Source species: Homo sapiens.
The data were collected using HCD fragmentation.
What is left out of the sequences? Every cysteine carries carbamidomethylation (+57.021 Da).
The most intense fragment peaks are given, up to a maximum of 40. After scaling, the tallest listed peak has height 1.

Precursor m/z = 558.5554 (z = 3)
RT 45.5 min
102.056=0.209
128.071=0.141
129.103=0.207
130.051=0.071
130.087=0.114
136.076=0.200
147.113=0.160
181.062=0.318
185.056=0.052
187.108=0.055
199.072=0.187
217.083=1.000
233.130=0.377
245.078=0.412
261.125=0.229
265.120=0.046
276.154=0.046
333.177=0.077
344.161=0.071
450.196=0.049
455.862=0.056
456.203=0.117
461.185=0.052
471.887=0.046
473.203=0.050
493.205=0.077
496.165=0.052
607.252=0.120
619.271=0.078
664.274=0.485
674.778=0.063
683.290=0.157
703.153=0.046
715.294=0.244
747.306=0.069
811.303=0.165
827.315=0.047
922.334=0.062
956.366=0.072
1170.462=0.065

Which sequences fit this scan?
{"DEPYTEQM[Oxidation]GNCGEK": 0.99}

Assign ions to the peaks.
ion	m/z
y1	147.113
y2	276.154
y3	333.177
y4	493.205
y5	607.252
y6	664.274
y7	811.303
y12^2	715.294
b2	245.078
y1-18	129.103
y1-17	130.087
y7-64	747.306
y8-17	922.334
y8-18^2	461.185
y12-64^2	683.290
a2	217.083
internal-PY-28	233.130
internal-PY	261.125
internal-YT	265.120
internal-PYTEQ	619.271
Imm-E	102.056
Imm-Y	136.076

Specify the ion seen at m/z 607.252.
The annotation at m/z 607.252 is y5, which stands for the last 5 residues (NCGEK), charge 1+.